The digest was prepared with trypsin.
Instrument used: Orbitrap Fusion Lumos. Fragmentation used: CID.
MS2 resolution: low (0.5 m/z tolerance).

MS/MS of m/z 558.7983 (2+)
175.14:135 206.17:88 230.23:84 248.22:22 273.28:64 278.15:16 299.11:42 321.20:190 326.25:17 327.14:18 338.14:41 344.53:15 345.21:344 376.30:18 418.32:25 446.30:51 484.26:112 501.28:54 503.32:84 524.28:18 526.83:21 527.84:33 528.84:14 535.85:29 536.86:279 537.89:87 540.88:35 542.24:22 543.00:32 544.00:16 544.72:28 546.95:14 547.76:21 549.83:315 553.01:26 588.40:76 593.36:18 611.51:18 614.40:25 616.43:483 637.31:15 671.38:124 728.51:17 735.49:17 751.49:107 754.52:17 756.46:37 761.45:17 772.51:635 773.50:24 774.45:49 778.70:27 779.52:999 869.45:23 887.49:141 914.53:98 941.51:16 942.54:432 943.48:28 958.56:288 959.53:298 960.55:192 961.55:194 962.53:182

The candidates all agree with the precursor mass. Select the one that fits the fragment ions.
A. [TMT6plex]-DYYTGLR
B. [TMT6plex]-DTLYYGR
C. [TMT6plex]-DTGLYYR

Answer: C ([TMT6plex]-DTGLYYR).

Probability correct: 99%
Fragment ions:
  779.52 b5
  772.51 y6
  616.43 b4
  942.54 b6
  345.21 b1
  549.83 precursor-H2O^2
  321.20 y2-NH3
  175.14 y1
  671.38 y5
  484.26 y3-NH3
  751.49 a5
  914.53 a6
  503.32 b3
  588.40 a4
  501.28 y3
  446.30 b2
  338.14 y2
  943.48 b6 M+1
  614.40 y4
  418.32 a2
  773.50 y6 M+1
  761.45 b5-H2O